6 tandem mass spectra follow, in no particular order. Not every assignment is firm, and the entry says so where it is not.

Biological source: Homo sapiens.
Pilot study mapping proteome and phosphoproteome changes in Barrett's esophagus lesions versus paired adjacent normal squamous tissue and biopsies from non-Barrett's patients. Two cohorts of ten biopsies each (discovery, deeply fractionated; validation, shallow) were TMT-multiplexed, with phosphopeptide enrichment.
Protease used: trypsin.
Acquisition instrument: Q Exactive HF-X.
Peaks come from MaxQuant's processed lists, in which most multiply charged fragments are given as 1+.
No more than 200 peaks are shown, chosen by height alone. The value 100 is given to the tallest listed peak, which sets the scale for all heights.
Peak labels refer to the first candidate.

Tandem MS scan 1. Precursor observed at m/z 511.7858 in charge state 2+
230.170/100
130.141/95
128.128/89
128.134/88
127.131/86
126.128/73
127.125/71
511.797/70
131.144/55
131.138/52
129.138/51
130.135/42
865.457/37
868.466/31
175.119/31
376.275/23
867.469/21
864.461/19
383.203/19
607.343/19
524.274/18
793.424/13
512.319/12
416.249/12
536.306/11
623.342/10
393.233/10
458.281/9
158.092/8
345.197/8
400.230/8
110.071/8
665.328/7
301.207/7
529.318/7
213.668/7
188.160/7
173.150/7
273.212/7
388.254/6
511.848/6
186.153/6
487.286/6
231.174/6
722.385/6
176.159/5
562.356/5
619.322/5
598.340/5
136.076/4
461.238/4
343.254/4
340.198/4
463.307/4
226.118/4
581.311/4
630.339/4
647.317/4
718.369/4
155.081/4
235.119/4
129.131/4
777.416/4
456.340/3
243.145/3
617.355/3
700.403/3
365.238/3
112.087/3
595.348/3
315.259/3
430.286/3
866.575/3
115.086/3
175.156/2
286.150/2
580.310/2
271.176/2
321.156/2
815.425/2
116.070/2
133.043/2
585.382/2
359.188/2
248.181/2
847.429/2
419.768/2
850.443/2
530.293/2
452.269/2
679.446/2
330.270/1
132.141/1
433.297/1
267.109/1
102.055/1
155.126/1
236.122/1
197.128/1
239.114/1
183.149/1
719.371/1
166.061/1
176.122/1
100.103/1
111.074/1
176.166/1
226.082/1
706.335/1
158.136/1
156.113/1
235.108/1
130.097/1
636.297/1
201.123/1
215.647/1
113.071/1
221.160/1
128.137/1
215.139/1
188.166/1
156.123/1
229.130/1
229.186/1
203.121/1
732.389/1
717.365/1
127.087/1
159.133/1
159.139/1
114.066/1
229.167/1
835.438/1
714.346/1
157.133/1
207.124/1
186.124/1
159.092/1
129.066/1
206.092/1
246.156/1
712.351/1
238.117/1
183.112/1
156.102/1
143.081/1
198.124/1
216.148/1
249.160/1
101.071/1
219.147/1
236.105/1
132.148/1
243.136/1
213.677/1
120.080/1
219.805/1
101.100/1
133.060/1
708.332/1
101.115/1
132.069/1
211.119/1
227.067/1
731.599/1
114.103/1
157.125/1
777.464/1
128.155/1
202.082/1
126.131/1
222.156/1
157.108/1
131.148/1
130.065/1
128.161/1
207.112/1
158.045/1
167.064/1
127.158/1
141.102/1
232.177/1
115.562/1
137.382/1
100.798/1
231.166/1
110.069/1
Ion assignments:
cleaved tag: 230.170
tag reporter: 130.141
tag reporter: 128.128
tag reporter: 128.134
tag reporter: 127.131
tag reporter: 126.128
tag reporter: 127.125
tag reporter: 131.144
tag reporter: 131.138
tag reporter: 129.138
tag reporter: 130.135
y1: 175.119
y4-NH3: 383.203
b2: 524.274
b3: 623.342
b1: 393.233
y1-NH3: 158.092
y4: 400.230
cleaved tag 13C: 231.174
imm Y: 136.076
y6: 630.339
tag reporter: 129.131
b5: 777.416
a1: 365.238
imm R-NH3: 112.087
a3: 595.348
y3-NH3: 286.150
y1 13C: 176.122
tag reporter: 128.137
y2-NH3: 229.130
y2: 246.156
tag reporter: 126.131
y1-H2O: 157.108
tag reporter: 131.148
cleaved tag 13C2: 232.177
Assignment: [TMT6plex]-YMVPGAR (50%); else another sequence or form (50%)

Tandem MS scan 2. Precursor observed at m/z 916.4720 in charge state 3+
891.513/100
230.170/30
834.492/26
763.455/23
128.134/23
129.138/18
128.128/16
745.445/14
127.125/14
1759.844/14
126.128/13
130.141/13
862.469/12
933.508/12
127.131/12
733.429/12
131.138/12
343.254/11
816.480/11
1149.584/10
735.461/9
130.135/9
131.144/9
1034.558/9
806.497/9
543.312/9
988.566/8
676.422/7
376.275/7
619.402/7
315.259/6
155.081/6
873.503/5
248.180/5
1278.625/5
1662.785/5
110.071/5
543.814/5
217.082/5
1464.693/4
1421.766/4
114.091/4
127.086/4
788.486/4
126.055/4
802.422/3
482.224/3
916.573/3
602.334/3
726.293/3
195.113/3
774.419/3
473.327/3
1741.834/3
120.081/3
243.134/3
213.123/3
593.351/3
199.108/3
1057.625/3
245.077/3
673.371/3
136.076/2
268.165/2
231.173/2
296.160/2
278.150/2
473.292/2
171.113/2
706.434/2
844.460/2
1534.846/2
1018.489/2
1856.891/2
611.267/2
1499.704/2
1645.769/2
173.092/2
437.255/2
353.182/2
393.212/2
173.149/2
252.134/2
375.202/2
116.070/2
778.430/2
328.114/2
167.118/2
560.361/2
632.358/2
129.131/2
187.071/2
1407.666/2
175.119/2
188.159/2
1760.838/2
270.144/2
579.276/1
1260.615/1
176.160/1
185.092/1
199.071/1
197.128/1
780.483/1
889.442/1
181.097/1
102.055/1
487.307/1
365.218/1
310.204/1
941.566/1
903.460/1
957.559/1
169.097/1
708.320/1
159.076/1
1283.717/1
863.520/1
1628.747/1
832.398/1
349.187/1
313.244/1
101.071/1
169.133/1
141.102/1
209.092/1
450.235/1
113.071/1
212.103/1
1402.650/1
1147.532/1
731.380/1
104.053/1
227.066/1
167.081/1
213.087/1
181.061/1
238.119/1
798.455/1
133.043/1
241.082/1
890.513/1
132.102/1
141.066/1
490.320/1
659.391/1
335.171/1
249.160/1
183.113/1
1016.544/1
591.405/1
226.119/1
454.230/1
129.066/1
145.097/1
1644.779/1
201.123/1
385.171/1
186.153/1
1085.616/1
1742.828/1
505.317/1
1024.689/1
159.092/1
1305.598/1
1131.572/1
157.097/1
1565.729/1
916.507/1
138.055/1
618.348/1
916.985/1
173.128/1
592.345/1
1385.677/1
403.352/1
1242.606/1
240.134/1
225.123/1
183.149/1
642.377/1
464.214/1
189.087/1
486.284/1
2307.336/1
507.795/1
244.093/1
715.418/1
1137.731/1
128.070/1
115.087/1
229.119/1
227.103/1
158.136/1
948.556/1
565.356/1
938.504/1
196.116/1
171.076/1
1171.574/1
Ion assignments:
cleaved tag: 230.170
tag reporter: 128.134
tag reporter: 129.138
tag reporter: 128.128
tag reporter: 127.125
y16: 1759.844
tag reporter: 126.128
tag reporter: 130.141
tag reporter: 127.131
tag reporter: 131.138
b1: 343.254
tag reporter: 130.135
tag reporter: 131.144
b7: 988.566
a1: 315.259
b22-NH3(2+): 1278.625
imm H: 110.071
y16-H2O: 1741.834
cleaved tag 13C: 231.173
y9: 1018.489
y6(2+): 353.182
tag reporter: 129.131
y1: 175.119
y16 13C: 1760.838
y8: 889.442
imm E: 102.055
y16-H2O 13C: 1742.828
Assignment: [TMT6plex]-LSRAHHGEAGHHLPEPSSRETGR (60%); else another sequence or form (40%)

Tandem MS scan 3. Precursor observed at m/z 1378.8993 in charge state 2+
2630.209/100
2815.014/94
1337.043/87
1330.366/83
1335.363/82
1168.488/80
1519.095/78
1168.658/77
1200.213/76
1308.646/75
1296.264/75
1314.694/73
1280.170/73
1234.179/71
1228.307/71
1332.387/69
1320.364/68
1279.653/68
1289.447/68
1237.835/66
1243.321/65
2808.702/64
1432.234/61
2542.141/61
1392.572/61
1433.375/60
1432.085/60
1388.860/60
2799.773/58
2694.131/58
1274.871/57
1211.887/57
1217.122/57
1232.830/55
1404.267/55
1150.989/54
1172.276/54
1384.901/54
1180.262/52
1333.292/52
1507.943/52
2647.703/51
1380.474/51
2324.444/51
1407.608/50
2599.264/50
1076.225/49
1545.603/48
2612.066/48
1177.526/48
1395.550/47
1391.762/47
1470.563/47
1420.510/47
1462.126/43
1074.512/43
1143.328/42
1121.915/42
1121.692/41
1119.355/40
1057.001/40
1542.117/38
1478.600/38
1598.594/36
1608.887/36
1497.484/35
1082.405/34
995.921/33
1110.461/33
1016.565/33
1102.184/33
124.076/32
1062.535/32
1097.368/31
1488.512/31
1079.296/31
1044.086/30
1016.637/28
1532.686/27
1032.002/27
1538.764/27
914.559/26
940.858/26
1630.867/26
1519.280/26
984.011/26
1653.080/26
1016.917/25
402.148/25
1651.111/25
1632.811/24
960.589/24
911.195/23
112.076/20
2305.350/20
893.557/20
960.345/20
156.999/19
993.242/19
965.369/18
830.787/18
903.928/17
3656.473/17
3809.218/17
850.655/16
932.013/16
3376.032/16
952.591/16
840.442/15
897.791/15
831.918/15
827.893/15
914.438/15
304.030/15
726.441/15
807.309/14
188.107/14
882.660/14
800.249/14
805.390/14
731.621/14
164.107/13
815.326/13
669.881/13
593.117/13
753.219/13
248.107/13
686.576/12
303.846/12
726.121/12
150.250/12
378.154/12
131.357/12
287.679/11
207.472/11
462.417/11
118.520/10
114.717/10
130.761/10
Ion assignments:
b9: 1384.901
Assignment: [TMT6plex]-VISTK[TMT6plex]GLNLPRK[TMT6plex]SSIVK[TMT6plex] (60%); else another sequence or form (40%)

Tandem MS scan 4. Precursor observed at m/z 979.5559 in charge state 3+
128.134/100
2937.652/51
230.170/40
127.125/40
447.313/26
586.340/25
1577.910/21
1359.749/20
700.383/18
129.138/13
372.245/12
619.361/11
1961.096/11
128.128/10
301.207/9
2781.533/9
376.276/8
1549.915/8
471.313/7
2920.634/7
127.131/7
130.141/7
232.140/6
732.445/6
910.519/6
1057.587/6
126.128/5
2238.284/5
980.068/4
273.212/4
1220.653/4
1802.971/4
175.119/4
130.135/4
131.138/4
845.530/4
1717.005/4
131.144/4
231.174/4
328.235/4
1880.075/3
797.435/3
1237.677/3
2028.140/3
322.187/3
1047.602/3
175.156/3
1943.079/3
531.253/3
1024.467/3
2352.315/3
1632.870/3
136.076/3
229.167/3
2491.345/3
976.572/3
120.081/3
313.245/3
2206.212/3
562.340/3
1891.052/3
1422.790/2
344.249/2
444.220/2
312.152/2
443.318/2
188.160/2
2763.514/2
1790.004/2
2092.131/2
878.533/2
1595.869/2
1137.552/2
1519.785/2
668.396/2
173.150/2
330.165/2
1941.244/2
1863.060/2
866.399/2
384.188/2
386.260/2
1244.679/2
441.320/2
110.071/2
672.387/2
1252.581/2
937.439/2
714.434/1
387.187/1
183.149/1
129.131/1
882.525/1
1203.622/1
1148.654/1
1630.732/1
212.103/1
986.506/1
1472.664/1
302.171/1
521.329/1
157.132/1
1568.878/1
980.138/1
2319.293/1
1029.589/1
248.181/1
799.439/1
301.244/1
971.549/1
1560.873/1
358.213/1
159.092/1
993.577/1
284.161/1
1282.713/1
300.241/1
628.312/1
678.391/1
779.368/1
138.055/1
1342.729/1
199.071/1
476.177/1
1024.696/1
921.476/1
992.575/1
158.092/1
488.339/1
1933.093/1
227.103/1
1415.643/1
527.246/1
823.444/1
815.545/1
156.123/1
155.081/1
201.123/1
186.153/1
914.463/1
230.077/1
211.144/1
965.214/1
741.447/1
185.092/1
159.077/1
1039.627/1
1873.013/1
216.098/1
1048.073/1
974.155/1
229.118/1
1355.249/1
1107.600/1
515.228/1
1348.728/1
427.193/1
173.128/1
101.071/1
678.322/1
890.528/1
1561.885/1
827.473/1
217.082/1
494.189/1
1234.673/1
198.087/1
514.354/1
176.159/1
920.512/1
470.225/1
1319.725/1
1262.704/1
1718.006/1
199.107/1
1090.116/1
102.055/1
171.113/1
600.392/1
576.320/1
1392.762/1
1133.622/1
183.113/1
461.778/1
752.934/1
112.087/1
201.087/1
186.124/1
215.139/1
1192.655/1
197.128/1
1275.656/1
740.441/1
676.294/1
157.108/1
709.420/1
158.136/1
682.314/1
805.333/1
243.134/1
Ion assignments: none made
Assignment: no reliable match

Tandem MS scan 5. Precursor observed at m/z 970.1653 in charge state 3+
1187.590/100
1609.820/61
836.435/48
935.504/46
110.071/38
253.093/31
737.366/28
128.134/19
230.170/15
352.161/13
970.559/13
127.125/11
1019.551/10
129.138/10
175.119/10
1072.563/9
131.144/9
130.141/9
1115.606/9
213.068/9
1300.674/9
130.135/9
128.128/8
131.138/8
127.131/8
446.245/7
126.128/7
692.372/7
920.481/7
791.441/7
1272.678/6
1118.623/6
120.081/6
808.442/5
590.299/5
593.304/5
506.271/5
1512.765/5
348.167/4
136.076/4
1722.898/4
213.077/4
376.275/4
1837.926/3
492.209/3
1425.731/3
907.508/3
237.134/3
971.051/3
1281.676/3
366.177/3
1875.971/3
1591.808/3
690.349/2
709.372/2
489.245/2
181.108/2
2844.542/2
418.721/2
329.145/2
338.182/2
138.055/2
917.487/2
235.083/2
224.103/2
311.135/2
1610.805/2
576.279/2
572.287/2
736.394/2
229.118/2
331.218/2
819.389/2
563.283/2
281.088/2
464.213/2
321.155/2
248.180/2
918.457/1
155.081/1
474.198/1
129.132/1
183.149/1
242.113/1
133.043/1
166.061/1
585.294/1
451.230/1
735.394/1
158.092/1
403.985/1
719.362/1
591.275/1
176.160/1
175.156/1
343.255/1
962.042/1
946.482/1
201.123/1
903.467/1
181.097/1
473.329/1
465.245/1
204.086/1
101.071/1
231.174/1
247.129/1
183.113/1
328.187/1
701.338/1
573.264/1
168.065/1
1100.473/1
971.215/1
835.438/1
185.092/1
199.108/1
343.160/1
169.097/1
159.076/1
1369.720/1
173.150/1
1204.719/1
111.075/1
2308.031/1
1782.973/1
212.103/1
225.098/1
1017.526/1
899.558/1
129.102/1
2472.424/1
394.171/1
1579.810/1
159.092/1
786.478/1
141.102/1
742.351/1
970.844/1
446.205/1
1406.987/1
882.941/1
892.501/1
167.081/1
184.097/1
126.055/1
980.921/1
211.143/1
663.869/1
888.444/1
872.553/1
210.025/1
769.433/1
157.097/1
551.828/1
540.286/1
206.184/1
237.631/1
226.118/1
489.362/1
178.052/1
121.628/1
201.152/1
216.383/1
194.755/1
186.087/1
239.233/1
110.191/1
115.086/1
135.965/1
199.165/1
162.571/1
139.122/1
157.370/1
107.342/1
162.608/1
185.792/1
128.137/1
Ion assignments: none made
Assignment: none found

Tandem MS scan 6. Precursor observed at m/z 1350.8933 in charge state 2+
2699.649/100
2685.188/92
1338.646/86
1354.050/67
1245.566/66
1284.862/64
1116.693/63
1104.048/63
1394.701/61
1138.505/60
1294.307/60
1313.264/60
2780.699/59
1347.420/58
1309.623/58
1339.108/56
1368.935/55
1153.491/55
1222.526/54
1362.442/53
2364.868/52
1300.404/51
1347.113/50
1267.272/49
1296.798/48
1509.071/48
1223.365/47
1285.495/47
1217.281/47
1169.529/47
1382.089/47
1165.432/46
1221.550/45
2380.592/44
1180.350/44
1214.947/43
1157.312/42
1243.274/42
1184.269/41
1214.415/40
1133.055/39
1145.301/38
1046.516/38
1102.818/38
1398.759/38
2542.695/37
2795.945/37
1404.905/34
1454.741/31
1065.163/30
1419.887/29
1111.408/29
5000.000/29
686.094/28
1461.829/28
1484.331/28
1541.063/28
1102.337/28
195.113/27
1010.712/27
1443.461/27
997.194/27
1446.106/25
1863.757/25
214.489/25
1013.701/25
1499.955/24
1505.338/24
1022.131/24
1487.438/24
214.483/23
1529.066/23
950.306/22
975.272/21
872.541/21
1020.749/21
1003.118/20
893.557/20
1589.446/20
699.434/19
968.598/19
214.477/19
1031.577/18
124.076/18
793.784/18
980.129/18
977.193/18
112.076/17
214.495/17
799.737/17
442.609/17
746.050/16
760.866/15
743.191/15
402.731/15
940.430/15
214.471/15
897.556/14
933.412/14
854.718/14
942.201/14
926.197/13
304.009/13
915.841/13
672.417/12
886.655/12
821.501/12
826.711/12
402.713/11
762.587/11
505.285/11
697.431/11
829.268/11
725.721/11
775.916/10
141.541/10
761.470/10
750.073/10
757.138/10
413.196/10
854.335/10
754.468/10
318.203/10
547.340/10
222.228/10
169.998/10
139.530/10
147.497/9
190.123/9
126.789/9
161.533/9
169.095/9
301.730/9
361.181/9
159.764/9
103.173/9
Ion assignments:
y14-NH3(2+): 1184.269
y11: 1499.955
Assignment: [TMT6plex]-SK[Acetyl]K[TMT6plex]K[TMT6plex]LLQIIDTTLLK[TMT6plex] (50%); else another sequence or form (50%)